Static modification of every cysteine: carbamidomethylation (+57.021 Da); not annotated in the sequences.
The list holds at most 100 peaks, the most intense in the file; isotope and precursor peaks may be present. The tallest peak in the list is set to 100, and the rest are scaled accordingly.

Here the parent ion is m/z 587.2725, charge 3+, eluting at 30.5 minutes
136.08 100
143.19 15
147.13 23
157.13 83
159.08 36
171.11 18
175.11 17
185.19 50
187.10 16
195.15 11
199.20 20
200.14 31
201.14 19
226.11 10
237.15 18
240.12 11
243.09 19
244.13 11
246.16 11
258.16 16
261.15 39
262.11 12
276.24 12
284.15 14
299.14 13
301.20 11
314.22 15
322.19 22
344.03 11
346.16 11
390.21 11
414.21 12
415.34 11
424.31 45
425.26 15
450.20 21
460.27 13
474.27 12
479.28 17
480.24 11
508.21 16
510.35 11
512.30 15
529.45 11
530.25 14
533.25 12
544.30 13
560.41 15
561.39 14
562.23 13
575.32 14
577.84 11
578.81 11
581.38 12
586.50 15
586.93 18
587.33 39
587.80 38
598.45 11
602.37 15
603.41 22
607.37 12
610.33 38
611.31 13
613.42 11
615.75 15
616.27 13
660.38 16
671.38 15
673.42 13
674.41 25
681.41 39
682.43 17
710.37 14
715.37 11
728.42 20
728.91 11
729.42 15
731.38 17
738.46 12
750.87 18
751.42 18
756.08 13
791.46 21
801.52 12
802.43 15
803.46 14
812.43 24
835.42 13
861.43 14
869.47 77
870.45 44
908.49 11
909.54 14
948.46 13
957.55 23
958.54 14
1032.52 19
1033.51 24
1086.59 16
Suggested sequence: AIETDPTYGMAWYNK, 0.99
Modified residues: none; Chemical formula: C80H114N18O25S; Monoisotopic mass: 1758.7923 Da; Precursor mass error: +1.9 ppm; Cleavages seen: 12 of 14; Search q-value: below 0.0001; From protein: Tetratricopeptide TPR_2 repeat protein (Nmar_0681, A9A488); Protein positions: 130-144; Protein's organism: Nitrosopumilus maritimus; Neutral mass: 1758.796 Da; Stretches of unproven order: A1-I2, P6-T7
Annotated peaks:
Imm-Y: 136.08
a2: 157.13
y7: 869.47
b2: 185.19
y3: 424.31
y7 iso1: 870.45
y5: 681.41
y2: 261.15
y4: 610.33
Imm-W: 159.08
y6: 812.43
y1: 147.13
b7: 728.42
y8: 1032.52
y5 iso1: 682.43
y3 iso1: 425.26
b5-H2O: 512.30
y10 2+: 615.75
b3: 314.22
b5: 530.25
y4 iso1: 611.31
b9: 948.46
y11 2+: 673.42

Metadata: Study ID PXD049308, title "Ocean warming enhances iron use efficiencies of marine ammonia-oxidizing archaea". The biological material was derived from Nitrosopumilus maritimus SCM1. The peptides result from digestion with trypsin. MS/MS acquired on Orbitrap Fusion. The fragment scans are low resolution (about ±0.5 m/z).